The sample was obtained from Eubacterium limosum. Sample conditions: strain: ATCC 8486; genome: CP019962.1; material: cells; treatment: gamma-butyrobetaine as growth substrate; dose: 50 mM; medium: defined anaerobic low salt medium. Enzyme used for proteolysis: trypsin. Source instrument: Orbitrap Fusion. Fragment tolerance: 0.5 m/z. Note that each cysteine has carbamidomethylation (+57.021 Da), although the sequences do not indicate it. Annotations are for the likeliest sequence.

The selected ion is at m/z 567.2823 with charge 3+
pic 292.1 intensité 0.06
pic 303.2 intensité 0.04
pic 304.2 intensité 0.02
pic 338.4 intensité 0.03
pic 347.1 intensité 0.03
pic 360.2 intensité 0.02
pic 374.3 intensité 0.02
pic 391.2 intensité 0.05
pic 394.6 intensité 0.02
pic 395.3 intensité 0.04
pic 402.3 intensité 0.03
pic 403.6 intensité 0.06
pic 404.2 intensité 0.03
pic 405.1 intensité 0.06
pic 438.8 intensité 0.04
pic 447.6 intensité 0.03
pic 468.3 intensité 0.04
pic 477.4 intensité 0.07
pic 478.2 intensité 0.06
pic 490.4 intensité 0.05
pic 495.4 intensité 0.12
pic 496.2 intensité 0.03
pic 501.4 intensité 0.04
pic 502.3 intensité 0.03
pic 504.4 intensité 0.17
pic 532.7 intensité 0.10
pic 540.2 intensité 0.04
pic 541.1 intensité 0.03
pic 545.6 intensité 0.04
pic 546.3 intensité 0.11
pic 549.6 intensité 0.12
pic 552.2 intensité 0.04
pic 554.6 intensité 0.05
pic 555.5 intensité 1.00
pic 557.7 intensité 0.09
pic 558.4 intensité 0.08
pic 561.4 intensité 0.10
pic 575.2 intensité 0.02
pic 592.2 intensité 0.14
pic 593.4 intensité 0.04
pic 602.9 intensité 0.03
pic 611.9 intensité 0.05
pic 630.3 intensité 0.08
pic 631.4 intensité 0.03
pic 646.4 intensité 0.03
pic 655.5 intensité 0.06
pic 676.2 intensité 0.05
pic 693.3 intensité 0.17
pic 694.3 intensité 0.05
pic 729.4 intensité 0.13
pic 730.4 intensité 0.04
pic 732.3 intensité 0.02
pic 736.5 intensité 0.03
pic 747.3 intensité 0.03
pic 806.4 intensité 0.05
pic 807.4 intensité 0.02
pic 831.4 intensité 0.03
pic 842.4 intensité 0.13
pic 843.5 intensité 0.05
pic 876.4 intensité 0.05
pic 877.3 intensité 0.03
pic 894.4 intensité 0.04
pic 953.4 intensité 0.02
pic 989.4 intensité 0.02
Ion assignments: y3 391.2; b8-H2O++ 495.4; b8++ 504.4; precursor-H2O+++ 561.4; y5 592.2; y5 isotope 593.4; y6 693.3; y6 isotope 694.3; b6-H2O 729.4; b6 747.3; y7 806.4; y7 isotope 807.4; b7 894.4; y8 953.4
Peptide call: EDKNFLFLTNSSER
Certainty: near certain
Mods: none
Elemental formula: C74H114N20O26
Precursor error: +2.2 ppm
Share of listed intensity explained: 26%